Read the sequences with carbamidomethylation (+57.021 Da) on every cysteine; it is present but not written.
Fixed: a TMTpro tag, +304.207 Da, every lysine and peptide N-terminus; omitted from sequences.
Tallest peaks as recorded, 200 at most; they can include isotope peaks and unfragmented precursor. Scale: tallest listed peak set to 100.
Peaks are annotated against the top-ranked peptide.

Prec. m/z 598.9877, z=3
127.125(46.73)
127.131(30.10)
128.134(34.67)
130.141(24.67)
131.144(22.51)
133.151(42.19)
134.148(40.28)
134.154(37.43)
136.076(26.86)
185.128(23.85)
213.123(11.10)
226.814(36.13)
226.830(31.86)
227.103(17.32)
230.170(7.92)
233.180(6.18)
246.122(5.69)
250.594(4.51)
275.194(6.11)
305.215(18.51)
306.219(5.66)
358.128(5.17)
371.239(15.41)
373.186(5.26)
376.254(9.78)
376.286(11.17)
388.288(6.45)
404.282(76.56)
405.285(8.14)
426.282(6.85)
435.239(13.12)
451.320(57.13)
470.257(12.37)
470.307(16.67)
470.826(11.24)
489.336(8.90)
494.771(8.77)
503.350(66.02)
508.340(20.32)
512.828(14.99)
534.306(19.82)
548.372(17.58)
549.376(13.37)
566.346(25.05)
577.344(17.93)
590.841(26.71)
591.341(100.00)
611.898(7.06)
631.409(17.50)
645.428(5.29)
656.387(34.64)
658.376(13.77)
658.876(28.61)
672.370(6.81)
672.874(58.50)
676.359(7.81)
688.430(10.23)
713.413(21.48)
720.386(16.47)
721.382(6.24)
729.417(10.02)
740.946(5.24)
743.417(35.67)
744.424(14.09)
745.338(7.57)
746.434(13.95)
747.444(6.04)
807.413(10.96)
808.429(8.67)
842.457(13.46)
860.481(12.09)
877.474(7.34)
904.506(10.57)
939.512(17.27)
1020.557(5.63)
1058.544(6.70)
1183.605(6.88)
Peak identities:
| m/z | ion |
|---|---|
| 435.24 | y3 +LM[+15.9949]R |
| 534.31 | y4 +V |
| 720.39 | y5 +W |
| 807.41 | y6 +S |
| 404.28 | b1 +V |
| 503.35 | b2 +V |
| 631.41 | b3 +Q |
| 746.43 | b4 +D |
| 860.48 | b5 +N |
| 371.24 | y3-CH4SO |
| 470.31 | y4-CH4SO |
| 656.39 | y5-CH4SO |
| 743.42 | y6-CH4SO |
| 1058.54 | b7-NH3 |
| 376.29 | a1 |
| 373.19 | internal-SWV |
| 305.22 | tag ion |
| 127.13 | tag reporter |
| 127.13 | tag reporter |
| 128.13 | tag reporter |
| 130.14 | tag reporter |
| 131.14 | tag reporter |
| 133.15 | tag reporter |
| 134.15 | tag reporter |
| 134.15 | tag reporter |
| 306.22 | tag ion 13C |
| 405.29 | b1 13C |
| 744.42 | y6-CH4SO 13C |
| 747.44 | b4 13C |
Peptide call: VVQDNQSWVLM[+15.9949]R, firm
PTMs: oxidation on M11
Calculated mass: 1793.9419 Da
Matched intensity: 47%
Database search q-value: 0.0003
Neutral mass: 1793.941 Da
Stretches of unproven order: L10-R12

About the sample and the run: Species: Bdellovibrio bacteriovorus HD100. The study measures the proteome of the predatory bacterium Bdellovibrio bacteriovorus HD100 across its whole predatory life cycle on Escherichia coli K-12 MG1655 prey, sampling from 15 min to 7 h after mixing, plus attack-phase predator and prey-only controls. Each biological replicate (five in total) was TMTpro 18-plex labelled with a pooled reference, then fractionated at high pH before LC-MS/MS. Conditions of this sample: strain: HD100 and K-12 MG1655; material: cell pellet; genotype: wild type; medium: Ca/HEPES buffer. The sample was digested using trypsin. The mass spectrometer used for acquisition was Orbitrap Fusion Lumos.